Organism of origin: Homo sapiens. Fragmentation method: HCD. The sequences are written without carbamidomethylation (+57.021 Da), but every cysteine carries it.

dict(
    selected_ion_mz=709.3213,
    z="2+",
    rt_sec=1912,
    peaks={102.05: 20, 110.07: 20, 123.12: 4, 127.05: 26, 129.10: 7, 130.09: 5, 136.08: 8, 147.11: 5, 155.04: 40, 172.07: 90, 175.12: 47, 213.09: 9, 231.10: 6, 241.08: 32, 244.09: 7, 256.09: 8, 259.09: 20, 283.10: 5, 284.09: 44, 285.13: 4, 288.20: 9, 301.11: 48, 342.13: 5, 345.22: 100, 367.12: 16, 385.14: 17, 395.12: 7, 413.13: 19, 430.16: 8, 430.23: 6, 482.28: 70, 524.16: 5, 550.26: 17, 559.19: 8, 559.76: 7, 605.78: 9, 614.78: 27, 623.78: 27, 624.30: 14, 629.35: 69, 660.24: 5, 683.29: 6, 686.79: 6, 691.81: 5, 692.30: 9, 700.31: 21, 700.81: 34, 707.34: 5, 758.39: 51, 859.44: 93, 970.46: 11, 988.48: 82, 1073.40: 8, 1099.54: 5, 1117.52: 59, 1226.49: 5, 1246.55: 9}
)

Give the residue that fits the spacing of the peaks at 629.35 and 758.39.
That is a gap of 129.04, so it matches glutamate (E) (residue mass 129.04).

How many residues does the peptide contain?
12 amino acid residues.

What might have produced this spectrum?
GNEEETEFHGLR
Confidence: high, 99%

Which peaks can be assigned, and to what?
immonium E (102.05), immonium H (110.07), b2-NH3 (155.04), b2 (172.07), y1 (175.12), int(ET-H2O) (213.09), int(ET) (231.10), int(EE-H2O) (241.08), int(NE) (244.09), int(EE) (259.09), b3-H2O (283.10), b3-NH3 (284.09), int(FH) (285.13), y2 (288.20), b3 (301.11), y3 (345.22), b4-NH3 (413.13), b4 (430.16), y7(2+) (430.23), y4 (482.28), y9-H2O(2+) (550.26), b5 (559.19), y10-H2O(2+) (614.78), y10(2+) (623.78), y5 (629.35), b6 (660.24), prec-H2O(2+) (700.31), prec-NH3(2+) (700.81), y6 (758.39), y7 (859.44), y8 (988.48), b9 (1073.40), y9 (1117.52), b11-NH3 (1226.49)

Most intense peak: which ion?
The ion observed at m/z 345.22 is y3. It represents the last 3 residues (GLR), charge 1+.